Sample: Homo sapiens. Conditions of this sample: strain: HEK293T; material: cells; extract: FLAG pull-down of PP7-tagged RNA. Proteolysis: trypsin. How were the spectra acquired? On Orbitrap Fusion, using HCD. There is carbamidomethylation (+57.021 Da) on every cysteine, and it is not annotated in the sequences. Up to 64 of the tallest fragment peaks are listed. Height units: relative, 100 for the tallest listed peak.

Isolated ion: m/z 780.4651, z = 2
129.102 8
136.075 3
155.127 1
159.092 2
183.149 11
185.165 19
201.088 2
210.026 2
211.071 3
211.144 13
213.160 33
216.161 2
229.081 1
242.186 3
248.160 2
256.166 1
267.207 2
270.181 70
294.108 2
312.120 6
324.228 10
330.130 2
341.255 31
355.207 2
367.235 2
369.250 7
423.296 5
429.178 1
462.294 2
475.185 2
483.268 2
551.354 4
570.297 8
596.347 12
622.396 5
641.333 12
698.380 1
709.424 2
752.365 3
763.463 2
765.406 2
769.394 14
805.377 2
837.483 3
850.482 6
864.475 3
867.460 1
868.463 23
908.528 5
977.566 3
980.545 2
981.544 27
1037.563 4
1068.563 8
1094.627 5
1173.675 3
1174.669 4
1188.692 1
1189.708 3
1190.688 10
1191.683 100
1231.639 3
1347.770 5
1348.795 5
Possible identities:
#1 VLGVPIIVQASQAEK[+8.0142] | 99%
PTMs: a heavy SILAC label on K15 | Molecular formula: C64[13C]6H122N16[15N]2O21 | Calculated monoisotopic mass: 1558.9174 Da | Mass error: -1.1 ppm | Share of listed intensity explained: 80% | Bond coverage: 12 of 14 | From protein: RNA-binding protein 39 (RBM39, Q14498) | Taxon: Homo sapiens | Measured neutral mass: 1558.916 Da | Order taken from the database: V1-L2, A13-E14
Peak assignments: 155.127 = y1, 355.207 = y3, 483.268 = y4, 570.297 = y5, 641.333 = y6, 769.394 = y7, 868.463 = y8, 981.544 = y9, 1094.627 = y10, 1191.683 = y11, 596.347 = y11++, 1347.770 = y13, 213.160 = b2, 270.181 = b3, 369.250 = b4, 752.365 = y7-NH3, 1173.675 = y11-H2O, 1188.692 = b12-NH3, 185.165 = a2, 242.186 = a3, 341.255 = a4, 183.149 = internal PI-CO, 201.088 = internal AE, 211.144 = internal PI, 324.228 = internal PII, 367.235 = internal LGVP, 423.296 = internal VPII, 551.354 = internal PIIVQ, 622.396 = internal PIIVQA, 1174.669 = y11-H2O M+1